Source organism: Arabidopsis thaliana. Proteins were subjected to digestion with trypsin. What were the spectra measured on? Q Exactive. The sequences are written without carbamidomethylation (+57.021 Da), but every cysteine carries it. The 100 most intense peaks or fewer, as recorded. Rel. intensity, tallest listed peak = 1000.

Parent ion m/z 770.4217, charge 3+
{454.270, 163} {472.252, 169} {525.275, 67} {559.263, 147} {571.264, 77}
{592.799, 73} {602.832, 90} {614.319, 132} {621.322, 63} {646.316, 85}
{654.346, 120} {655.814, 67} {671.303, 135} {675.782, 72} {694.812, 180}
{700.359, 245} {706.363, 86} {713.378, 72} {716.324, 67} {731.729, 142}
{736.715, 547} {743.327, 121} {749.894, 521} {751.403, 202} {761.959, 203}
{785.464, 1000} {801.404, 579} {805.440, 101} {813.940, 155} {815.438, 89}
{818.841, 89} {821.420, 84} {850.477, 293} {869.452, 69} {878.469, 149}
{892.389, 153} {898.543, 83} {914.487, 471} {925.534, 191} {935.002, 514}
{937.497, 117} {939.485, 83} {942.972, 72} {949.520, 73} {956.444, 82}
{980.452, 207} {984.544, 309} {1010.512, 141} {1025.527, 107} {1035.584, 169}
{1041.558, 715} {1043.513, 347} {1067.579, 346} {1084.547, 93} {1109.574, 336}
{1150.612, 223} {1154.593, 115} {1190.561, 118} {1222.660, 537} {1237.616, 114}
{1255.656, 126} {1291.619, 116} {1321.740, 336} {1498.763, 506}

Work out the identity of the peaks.
785.464  y7
898.543  y8
1035.584  y9
1150.612  y10
1498.763  y13
749.894  y13^2+
813.940  y14^2+
878.469  y15^2+
935.002  y16^2+
984.544  y17^2+
1041.558  y18^2+
706.363  b12^2+
805.440  y14-NH3^2+
869.452  y15-H2O^2+

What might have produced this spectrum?
- VQNVIEKPHNDHLPLLEASR (firm)

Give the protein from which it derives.
(thale cress) hypothetical protein (AN1_LOCUS16367, A0A654FJC0), residues 225 to 244; number of other genes with the same peptide: 2.

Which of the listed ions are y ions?
y7, y8, y9, y10, y13, y14, y15, y16, y17 and y18.

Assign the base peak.
m/z 785.464 is labelled y7, which refers to the last 7 residues (PLLEASR), charge 1+.